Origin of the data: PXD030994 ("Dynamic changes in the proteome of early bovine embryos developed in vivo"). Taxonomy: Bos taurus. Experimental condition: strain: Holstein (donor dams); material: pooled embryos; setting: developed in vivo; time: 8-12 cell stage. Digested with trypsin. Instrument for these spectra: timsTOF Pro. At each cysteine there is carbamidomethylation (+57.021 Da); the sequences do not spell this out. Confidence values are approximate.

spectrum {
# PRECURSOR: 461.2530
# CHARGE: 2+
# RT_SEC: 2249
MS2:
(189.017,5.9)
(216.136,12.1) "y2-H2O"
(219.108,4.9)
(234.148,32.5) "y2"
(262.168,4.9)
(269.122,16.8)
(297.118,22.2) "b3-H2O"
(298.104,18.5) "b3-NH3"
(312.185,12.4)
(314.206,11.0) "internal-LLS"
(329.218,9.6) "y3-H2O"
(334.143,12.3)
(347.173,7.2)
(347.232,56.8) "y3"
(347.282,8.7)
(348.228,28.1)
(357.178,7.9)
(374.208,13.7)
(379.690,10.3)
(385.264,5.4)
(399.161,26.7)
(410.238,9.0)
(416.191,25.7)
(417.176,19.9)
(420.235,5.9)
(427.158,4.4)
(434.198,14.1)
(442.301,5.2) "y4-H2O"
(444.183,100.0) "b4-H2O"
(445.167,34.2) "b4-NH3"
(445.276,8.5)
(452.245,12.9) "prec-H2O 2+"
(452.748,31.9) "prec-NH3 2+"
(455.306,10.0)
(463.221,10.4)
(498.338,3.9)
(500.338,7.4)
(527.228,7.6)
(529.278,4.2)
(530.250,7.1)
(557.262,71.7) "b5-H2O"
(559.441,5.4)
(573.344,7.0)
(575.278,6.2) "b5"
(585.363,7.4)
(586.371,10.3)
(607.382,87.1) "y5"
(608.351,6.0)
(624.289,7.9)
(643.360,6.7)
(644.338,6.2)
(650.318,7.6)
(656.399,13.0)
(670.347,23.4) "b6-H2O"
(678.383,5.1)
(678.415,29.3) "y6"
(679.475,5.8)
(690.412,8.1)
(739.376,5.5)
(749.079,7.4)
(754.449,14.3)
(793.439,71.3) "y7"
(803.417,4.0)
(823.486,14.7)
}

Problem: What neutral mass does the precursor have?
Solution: Taking the proton mass 1.00728 off the m/z and then multiplying by 2 gives 920.491 Da.

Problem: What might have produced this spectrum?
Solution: QDAFLLSK
Est. probability: 99%